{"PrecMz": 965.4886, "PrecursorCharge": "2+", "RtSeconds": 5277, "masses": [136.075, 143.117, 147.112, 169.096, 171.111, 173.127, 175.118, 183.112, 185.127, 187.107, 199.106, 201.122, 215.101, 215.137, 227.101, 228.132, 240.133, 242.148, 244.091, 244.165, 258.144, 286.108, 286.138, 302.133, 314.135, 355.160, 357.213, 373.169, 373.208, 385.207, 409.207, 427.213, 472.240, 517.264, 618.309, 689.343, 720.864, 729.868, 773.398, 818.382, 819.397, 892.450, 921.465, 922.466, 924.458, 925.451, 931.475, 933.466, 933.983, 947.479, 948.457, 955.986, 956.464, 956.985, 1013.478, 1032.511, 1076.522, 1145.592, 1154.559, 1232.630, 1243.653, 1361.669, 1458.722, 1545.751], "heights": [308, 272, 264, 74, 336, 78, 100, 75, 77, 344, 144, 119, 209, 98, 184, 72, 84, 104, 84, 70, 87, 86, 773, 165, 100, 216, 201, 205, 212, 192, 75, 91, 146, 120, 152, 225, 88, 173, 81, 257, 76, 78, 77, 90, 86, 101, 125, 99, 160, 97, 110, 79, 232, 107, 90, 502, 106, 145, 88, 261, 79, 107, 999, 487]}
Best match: no reliable match

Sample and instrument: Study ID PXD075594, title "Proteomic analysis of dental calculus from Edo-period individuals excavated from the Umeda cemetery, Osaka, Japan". Conditions of this sample: organism: Homo sapiens; material: dental calculus (archaeological). Protease used: trypsin. Fragmentation by HCD; spectra measured on Q Exactive Plus.